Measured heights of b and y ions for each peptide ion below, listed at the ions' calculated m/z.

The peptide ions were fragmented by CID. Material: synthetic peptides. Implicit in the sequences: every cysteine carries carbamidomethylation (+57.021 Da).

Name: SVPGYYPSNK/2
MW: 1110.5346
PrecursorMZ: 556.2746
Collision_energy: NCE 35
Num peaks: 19
187.108 1 b2
261.156 1 y2
284.160 1 b3
341.182 1 b4
348.188 1 y3
386.187 1 y6(2+)
414.698 1 y7(2+)
445.241 1 y4
463.224 100 y8(2+)
504.245 1 b5
512.759 2 y9(2+)
608.304 2 y5
667.309 1 b6
764.361 1 b7
771.367 1 y6
828.389 2 y7
851.393 1 b8
925.441 5 y8
965.436 1 b9

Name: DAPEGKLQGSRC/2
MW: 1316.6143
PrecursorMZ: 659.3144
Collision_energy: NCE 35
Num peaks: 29
187.071 1 b2
284.124 3 b3
335.150 1 y2
356.187 1 b7(2+)
413.167 3 b4
420.217 1 b8(2+)
422.182 2 y3
424.724 1 y7(2+)
453.235 12 y8(2+)
470.188 2 b5
479.203 15 y4
492.243 1 b10(2+)
517.756 3 y9(2+)
566.282 100 y10(2+)
570.294 6 b11(2+)
598.283 3 b6
601.801 57 y11(2+)
607.262 16 y5
711.367 5 b7
720.346 28 y6
839.426 4 b8
848.441 5 y7
896.447 1 b9
905.462 16 y8
983.479 1 b10
1034.505 4 y9
1131.557 3 y10
1139.580 1 b11
1202.595 1 y11

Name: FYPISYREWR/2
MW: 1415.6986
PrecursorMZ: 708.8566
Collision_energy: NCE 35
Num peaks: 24
311.139 4 b2
361.198 85 y2
405.206 1 y5(2+)
408.192 1 b3
448.722 3 y6(2+)
464.240 1 b7(2+)
490.241 4 y3
505.264 1 y7(2+)
521.276 1 b4
528.761 1 b8(2+)
553.791 58 y8(2+)
608.308 1 b5
621.801 1 b9(2+)
635.322 9 y9(2+)
646.342 1 y4
771.371 1 b6
809.405 2 y5
896.437 4 y6
927.472 6 b7
1009.521 2 y7
1056.515 100 b8
1106.574 10 y8
1242.594 10 b9
1269.637 1 y9

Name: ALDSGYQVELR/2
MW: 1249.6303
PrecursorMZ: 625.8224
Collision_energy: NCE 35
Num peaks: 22
175.119 1 y1
185.128 7 b2
288.203 28 y2
300.155 17 b3
387.187 18 b4
404.222 2 y6(2+)
417.246 63 y3
444.209 17 b5
476.248 3 y8(2+)
516.314 53 y4
533.762 54 y9(2+)
590.304 14 y10(2+)
607.272 62 b6
644.373 67 y5
735.331 46 b7
807.436 53 y6
834.399 41 b8
864.457 74 y7
951.489 57 y8
963.442 26 b9
1066.516 100 y9
1076.526 20 b10

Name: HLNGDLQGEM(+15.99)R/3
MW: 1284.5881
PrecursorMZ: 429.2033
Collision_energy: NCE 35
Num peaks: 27
175.119 2 y1
183.100 1 b3(2+)
226.102 1 y3(2+)
251.150 3 b2
254.613 15 y4(2+)
269.124 3 b5(2+)
318.642 15 y5(2+)
322.154 6 y2
325.666 50 b6(2+)
365.193 2 b3
375.184 11 y6(2+)
389.696 40 b7(2+)
418.206 25 b8(2+)
422.215 2 b4
432.698 1 y7(2+)
451.197 9 y3
461.208 1 y8(2+)
482.728 2 b9(2+)
508.218 100 y4
537.242 45 b5
556.245 2 b10(2+)
574.772 1 y10(2+)
636.277 16 y5
650.326 26 b6
749.361 1 y6
778.384 5 b7
835.406 1 b8

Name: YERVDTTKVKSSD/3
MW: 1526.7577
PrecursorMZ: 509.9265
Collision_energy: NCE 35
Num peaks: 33
221.077 4 y2
225.111 1 b3(2+)
268.140 1 y5(2+)
274.645 1 b4(2+)
293.113 3 b2
308.109 2 y3
332.158 15 b5(2+)
332.187 15 y6(2+)
382.682 10 b6(2+)
382.711 10 y7(2+)
433.206 94 b7(2+)
433.235 94 y8(2+)
436.204 12 y4
449.214 4 b3
535.272 36 y5
540.283 2 y10(2+)
546.788 11 b9(2+)
548.283 5 b4
610.835 14 b10(2+)
618.333 10 y11(2+)
654.351 7 b11(2+)
663.310 100 b5
663.367 100 y6
682.854 5 y12(2+)
697.867 9 b12(2+)
764.357 11 b6
764.415 11 y7
865.405 19 b7
865.463 19 y8
980.490 1 y9
993.500 2 b8
1079.558 1 y10
1092.568 1 b9

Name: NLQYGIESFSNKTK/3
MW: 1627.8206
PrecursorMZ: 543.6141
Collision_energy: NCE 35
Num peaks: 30
188.631 1 y3(2+)
228.134 6 b2
248.160 1 y2
289.169 1 y5(2+)
356.193 4 b3
362.703 1 y6(2+)
376.255 1 y3
406.219 1 y7(2+)
490.298 1 y4
519.256 3 b4
527.282 2 y9(2+)
555.793 7 y10(2+)
576.278 1 b5
577.330 1 y5
637.325 21 y11(2+)
689.362 1 b6
701.354 100 y12(2+)
724.399 1 y6
741.865 1 b13(2+)
757.896 5 y13(2+)
811.431 1 y7
818.404 1 b7
905.436 1 b8
940.473 1 y8
1052.505 1 b9
1053.557 1 y9
1110.579 1 y10
1139.537 1 b10
1253.580 1 b11
1273.642 1 y11

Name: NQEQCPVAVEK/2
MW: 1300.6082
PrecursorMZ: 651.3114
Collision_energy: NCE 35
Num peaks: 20
243.109 13 b2
273.168 1 y5(2+)
276.155 11 y2
372.151 10 b3
375.224 37 y3
446.261 11 y4
500.210 9 b4
530.261 1 y9(2+)
545.329 1 y5
594.290 6 y10(2+)
642.382 91 y6
660.241 3 b5
757.293 1 b6
802.413 100 y7
856.362 5 b7
927.399 12 b8
930.471 16 y8
1026.467 24 b9
1059.514 25 y9
1155.510 27 b10

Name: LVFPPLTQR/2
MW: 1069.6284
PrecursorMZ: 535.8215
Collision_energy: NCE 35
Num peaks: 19
175.119 15 y1
213.160 11 b2
259.158 1 y4(2+)
303.178 3 y2
307.685 3 y5(2+)
356.211 38 y6(2+)
360.228 17 b3
404.225 4 y3
429.745 100 y7(2+)
457.281 6 b4
479.279 4 y8(2+)
517.309 33 y4
554.334 3 b5
614.362 8 y5
711.415 36 y6
768.465 1 b7
858.483 14 y7
896.524 11 b8
957.552 1 y8

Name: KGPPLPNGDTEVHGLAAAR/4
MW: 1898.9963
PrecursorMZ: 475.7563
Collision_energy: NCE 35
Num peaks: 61
142.092 1 b3(2+)
159.100 1 y3(2+)
175.119 2 y1
186.124 2 b2
190.618 1 b4(2+)
232.470 1 y7(3+)
246.156 2 y2
247.160 6 b5(2+)
251.161 1 y5(2+)
279.672 1 y6(2+)
283.176 2 b3
295.687 4 b6(2+)
308.507 1 y9(3+)
317.193 2 y3
342.189 4 y10(3+)
348.201 5 y7(2+)
352.708 6 b7(2+)
380.229 19 b4
380.532 19 y11(3+)
381.219 9 b8(2+)
388.230 5 y4
397.735 20 y8(2+)
399.539 5 y12(3+)
437.553 3 y13(3+)
438.732 8 b9(2+)
448.230 6 b13(3+)
462.257 10 y9(2+)
467.237 100 b14(3+)
469.904 41 y14(3+)
489.256 4 b10(2+)
493.313 78 b5
501.314 3 y5
507.599 3 y15(3+)
512.780 27 y10(2+)
528.611 2 b16(3+)
552.290 1 b17(3+)
553.777 3 b11(2+)
558.336 14 y6
570.294 15 y11(2+)
572.301 3 y17(3+)
575.969 3 b18(3+)
591.308 5 y18(3+)
598.805 21 y12(2+)
603.312 2 b12(2+)
655.826 11 y13(2+)
671.841 2 b13(2+)
695.395 31 y7
700.352 1 b14(2+)
704.352 20 y14(2+)
704.409 20 b7
756.894 1 b15(2+)
760.894 1 y15(2+)
761.430 1 b8
792.412 1 b16(2+)
794.463 1 y8
809.421 1 y16(2+)
863.450 1 b18(2+)
876.457 1 b9
886.458 1 y18(2+)
923.506 1 y9
1139.580 1 y11